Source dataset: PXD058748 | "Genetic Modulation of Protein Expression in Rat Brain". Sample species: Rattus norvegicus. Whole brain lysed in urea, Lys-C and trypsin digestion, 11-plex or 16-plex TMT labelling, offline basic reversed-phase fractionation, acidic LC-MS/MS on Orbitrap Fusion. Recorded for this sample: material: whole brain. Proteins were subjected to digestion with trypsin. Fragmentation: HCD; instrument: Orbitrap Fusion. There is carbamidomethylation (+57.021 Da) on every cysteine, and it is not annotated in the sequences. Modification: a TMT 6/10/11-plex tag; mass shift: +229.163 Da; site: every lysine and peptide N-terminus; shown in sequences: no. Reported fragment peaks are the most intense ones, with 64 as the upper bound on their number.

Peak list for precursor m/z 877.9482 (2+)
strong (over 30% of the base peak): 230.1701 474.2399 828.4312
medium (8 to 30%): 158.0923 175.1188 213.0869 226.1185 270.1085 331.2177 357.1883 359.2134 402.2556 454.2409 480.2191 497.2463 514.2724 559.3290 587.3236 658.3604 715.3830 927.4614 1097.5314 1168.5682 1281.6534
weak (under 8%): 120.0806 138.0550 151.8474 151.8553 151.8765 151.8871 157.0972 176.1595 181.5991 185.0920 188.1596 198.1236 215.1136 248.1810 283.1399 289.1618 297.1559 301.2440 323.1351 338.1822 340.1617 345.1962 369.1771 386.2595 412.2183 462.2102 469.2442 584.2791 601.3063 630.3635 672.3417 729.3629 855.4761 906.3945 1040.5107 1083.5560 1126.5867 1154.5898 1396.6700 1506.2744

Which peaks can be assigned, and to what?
[(175.1188, "y1 +R"), (289.1618, "y3 +GG"), (514.2724, "y5 +PQ"), (601.3063, "y6 +S"), (672.3417, "y7 +A"), (729.3629, "y8 +G"), (828.4312, "y9 +V"), (1040.5107, "y11 +PD"), (1097.5314, "y12 +G"), (1168.5682, "y13 +A"), (1281.6534, "y14 +L"), (1396.6700, "y15 +D"), (359.2134, "b1 +E"), (474.2399, "b2 +D"), (587.3236, "b3 +L"), (658.3604, "b4 +A"), (715.3830, "b5 +G"), (927.4614, "b7 +PD"), (1083.5560, "b9 +VG"), (1154.5898, "b10 +A"), (158.0923, "y1-NH3"), (215.1136, "y2-NH3"), (497.2463, "y5-NH3"), (584.2791, "y6-NH3"), (331.2177, "a1"), (559.3290, "a3"), (630.3635, "a4"), (1126.5867, "a10"), (157.0972, "int(VG)"), (185.0920, "int(SP)"), (198.1236, "int(PQ-CO)"), (213.0869, "int(PD)"), (226.1185, "int(PQ)"), (270.1085, "int(GPD)"), (283.1399, "int(PQG)"), (340.1617, "int(PQGG)"), (369.1771, "int(GPDV)"), (230.1701, "whole tag")]

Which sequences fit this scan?
EDLAGPDVGASPQGGR (0.99)

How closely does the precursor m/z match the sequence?
Calculated m/z 877.9472 implies an error of +1.2 ppm.

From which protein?
Ral GEF with PH domain and SH3 binding motif 2 (Ralgps2, A0A0G2JTI5), residues 298 to 313.